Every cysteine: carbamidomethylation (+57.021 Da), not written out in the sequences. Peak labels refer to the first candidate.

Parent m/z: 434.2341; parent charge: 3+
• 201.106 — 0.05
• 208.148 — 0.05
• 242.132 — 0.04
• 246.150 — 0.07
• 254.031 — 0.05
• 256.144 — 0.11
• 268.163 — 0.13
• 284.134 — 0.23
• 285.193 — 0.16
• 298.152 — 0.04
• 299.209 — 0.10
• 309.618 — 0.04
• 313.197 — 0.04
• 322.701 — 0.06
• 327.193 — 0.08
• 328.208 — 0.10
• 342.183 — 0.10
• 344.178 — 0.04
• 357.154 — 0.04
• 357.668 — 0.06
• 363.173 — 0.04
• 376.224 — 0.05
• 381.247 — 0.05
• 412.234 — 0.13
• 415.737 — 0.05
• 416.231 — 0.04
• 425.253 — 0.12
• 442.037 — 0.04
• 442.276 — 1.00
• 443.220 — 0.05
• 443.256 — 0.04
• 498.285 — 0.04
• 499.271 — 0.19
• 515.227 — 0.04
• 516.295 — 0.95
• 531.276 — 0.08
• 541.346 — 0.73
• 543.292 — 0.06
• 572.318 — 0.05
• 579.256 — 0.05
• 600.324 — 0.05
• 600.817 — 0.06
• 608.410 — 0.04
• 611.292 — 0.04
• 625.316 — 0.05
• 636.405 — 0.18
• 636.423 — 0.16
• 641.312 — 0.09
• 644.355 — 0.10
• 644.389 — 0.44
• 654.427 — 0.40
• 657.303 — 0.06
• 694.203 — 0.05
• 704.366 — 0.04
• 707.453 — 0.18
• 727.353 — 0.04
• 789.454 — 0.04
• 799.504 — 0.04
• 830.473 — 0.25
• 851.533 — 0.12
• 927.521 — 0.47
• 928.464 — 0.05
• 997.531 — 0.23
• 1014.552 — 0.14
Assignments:
322.701,y5++
342.183,int. PML
412.234,int. PWK
415.737,y6++
498.285,y4-H2O
499.271,y4-NH3
516.295,y4
543.292,y9++
600.324,y11++
644.389,y5
657.303,b7
830.473,y6
927.521,y7
997.531,y8-NH3
1014.552,y8
Ranking:
#1 TGGASPWKPMLR | almost certain, 99%
Elemental formula: C58H93N17O15S | Calculated monoisotopic mass: 1299.6758 Da | Cleavages seen: 7 of 11 | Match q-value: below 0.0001 | Source protein: Nodulin-21 / CCC1-related protein (CCNA_00754, A0A0H3C5H0) | Protein positions: 199-210 | Species: Caulobacter vibrioides | Measured neutral mass: 1299.680 Da | Order taken from the database: P9-R12

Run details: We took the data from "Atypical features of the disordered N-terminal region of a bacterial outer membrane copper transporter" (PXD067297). organism=Caulobacter vibrioides NA1000. Recorded for this sample: strain: NA1000; medium: PYE. Digest: trypsin. The instrument was timsTOF Pro.